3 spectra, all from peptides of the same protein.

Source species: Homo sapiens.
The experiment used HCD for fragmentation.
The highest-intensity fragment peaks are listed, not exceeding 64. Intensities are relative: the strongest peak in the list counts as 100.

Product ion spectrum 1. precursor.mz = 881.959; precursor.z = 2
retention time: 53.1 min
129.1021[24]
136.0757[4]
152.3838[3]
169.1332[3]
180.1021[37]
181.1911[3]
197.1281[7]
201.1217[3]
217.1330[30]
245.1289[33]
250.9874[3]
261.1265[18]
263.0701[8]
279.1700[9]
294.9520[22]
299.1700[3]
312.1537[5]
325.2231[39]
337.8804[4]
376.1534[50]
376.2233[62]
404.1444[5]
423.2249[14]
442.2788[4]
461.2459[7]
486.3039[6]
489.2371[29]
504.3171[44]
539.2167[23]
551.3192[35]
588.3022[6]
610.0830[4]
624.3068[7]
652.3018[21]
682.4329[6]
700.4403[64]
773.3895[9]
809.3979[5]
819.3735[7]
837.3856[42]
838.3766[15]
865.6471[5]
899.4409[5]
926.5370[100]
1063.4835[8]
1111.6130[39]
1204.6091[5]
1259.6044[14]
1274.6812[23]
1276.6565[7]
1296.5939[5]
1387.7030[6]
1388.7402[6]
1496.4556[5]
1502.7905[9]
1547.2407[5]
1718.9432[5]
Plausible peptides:
* IM[Oxidation]DLYGQPEPVKPFL - 99%
Fragment matches:
129.1021[24] unknown
136.0757[4] immonium Y
152.3838[3] unknown
169.1332[3] unknown
180.1021[37] unknown
181.1911[3] unknown
197.1281[7] b_2-CH4SO
201.1217[3] unknown
217.1330[30] internal-PF-CO
245.1289[33] internal-PF
250.9874[3] unknown
261.1265[18] b_2
263.0701[8] internal-M[Oxidation]D
279.1700[9] y_2
294.9520[22] unknown
299.1700[3] unknown
312.1537[5] b_3-CH4SO
325.2231[39] internal-PVK
337.8804[4] unknown
376.1534[50] b_3
376.2233[62] y_3
404.1444[5] unknown
423.2249[14] internal-PEPV
442.2788[4] unknown
461.2459[7] a_4
486.3039[6] unknown
489.2371[29] b_4
504.3171[44] y_4
539.2167[23] internal-M[Oxidation]DLY
551.3192[35] internal-PEPVK
588.3022[6] b_5-CH4SO
610.0830[4] unknown
624.3068[7] a_5
652.3018[21] b_5
682.4329[6] unknown
700.4403[64] y_6
773.3895[9] unknown
809.3979[5] unknown
819.3735[7] b_7-H2O
837.3856[42] b_7
838.3766[15] unknown
865.6471[5] unknown
899.4409[5] unknown
926.5370[100] y_8
1063.4835[8] b_9
1111.6130[39] y_10
1204.6091[5] unknown
1259.6044[14] b_11
1274.6812[23] y_11
1276.6565[7] unknown
1296.5939[5] unknown
1387.7030[6] b_12
1388.7402[6] unknown
1496.4556[5] unknown
1502.7905[9] y_13
1547.2407[5] unknown
1718.9432[5] unknown

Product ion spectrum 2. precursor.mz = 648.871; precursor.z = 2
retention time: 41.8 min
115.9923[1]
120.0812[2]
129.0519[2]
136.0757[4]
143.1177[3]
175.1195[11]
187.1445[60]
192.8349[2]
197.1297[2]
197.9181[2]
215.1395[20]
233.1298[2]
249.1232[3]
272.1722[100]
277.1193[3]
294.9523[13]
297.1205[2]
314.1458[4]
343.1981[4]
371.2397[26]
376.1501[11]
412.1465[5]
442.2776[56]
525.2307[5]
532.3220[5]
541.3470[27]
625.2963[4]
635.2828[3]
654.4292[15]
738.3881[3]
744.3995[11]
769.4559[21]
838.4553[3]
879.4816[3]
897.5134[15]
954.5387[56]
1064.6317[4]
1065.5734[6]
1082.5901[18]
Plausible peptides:
* TLQGQN[Deamidated]LVAVPR - 99%
Fragment matches:
115.9923[1] unknown
120.0812[2] unknown
129.0519[2] unknown
136.0757[4] unknown
143.1177[3] unknown
175.1195[11] y_1
187.1445[60] a_2
192.8349[2] unknown
197.1297[2] b_2-H2O
197.9181[2] unknown
215.1395[20] b_2
233.1298[2] unknown
249.1232[3] unknown
272.1722[100] y_2
277.1193[3] unknown
294.9523[13] unknown
297.1205[2] unknown
314.1458[4] internal-QGQ
343.1981[4] b_3
371.2397[26] y_3
376.1501[11] unknown
412.1465[5] unknown
442.2776[56] y_4
525.2307[5] unknown
532.3220[5] unknown
541.3470[27] y_5
625.2963[4] b_6-H2O
635.2828[3] unknown
654.4292[15] y_6
738.3881[3] unknown
744.3995[11] unknown
769.4559[21] y_7
838.4553[3] unknown
879.4816[3] unknown
897.5134[15] y_8
954.5387[56] y_9
1064.6317[4] unknown
1065.5734[6] y_10-NH3
1082.5901[18] y_10

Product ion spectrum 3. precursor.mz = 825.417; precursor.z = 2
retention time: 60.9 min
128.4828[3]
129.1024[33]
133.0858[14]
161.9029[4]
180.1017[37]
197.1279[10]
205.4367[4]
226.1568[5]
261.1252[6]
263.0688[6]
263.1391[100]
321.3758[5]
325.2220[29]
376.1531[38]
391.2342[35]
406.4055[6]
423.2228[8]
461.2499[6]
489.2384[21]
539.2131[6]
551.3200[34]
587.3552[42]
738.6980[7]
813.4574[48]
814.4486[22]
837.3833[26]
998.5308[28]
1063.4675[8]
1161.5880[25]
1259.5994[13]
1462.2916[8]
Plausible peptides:
* IM[Oxidation]DLYGQPEPVKPF - 99%
Fragment matches:
128.4828[3] unknown
129.1024[33] unknown
133.0858[14] unknown
161.9029[4] unknown
180.1017[37] unknown
197.1279[10] b_2-CH4SO
205.4367[4] unknown
226.1568[5] internal-KP
261.1252[6] b_2
263.0688[6] internal-M[Oxidation]D
263.1391[100] y_2
321.3758[5] unknown
325.2220[29] internal-PVK
376.1531[38] b_3
391.2342[35] y_3
406.4055[6] unknown
423.2228[8] internal-PEPV
461.2499[6] unknown
489.2384[21] b_4
539.2131[6] internal-M[Oxidation]DLY
551.3200[34] internal-PEPVK
587.3552[42] y_5
738.6980[7] unknown
813.4574[48] y_7
814.4486[22] unknown
837.3833[26] b_7
998.5308[28] y_9
1063.4675[8] b_9
1161.5880[25] y_10
1259.5994[13] b_11
1462.2916[8] unknown

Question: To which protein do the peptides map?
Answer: Interleukin-36 gamma (IL36G, Q9NZH8).

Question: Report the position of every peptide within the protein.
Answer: TLQGQNLVAVPR (36-47), IMDLYGQPEPVKPF (104-117), IMDLYGQPEPVKPFL (104-118).

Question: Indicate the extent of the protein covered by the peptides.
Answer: The protein has 169 residues and they cover 27 of them (16%).